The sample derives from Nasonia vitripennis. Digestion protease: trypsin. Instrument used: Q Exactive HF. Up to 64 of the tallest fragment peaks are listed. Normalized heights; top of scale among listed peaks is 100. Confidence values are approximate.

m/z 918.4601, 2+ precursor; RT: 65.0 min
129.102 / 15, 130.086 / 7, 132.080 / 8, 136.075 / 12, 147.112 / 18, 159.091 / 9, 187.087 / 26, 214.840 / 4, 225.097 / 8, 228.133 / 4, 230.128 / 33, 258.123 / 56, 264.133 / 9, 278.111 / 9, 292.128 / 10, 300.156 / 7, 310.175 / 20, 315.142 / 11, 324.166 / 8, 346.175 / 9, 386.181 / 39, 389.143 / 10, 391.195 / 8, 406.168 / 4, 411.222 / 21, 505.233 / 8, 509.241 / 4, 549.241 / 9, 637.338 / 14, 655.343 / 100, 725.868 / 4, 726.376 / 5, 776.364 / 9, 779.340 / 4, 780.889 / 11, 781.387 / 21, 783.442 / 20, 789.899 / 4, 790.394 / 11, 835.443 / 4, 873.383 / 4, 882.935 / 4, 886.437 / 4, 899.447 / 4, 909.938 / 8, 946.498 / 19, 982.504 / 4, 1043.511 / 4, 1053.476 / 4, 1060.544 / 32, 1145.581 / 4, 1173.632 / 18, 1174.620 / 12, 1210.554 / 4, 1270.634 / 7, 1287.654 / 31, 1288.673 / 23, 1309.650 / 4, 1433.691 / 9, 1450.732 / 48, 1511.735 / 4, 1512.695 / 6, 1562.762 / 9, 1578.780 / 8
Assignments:
- y1 +K, 147.112
- y2 +Y, 310.175
- y3 +T, 411.222
- y5 +PF, 655.343
- y6 +K, 783.442
- y7 +Y, 946.498
- y8 +N, 1060.544
- y9 +L, 1173.632
- y10 +N, 1287.654
- y11 +Y, 1450.732
- y11²⁺, 725.868
- y12 +Q, 1578.780
- y12²⁺, 789.899
- y13²⁺ +W, 882.935
- b2 +AW, 258.123
- b3 +Q, 386.181
- b4 +Y, 549.241
- b6 +NL, 776.364
- b8 +NY, 1053.476
- y1-H2O, 129.102
- y1-NH3, 130.086
- y5-H2O, 637.338
- y8-NH3, 1043.511
- y10-NH3, 1270.634
- y11-NH3, 1433.691
- y12-H2O²⁺, 780.889
- y12-NH3²⁺, 781.387
- b7-NH3, 873.383
- a2, 230.128
- precursor-NH3²⁺, 909.938
- int NL, 228.133
- int QY-CO, 264.133
- int YN, 278.111
- int QY, 292.128
- int WQ, 315.142
- int PFT, 346.175
- int YNL, 391.195
- int QYN, 406.168
- int PFTY, 509.241
- Y immonium, 136.075
- W immonium, 159.091
- y11²⁺ isotope, 726.376
Suggested sequence: AWQYNLNYKPFTYK, 99%
Chemical formula: C90H122N20O22
Precursor error: +0.8 ppm
Intensity explained: 80%
Cleavages seen: 12 of 13
Neutral mass: 1834.906 Da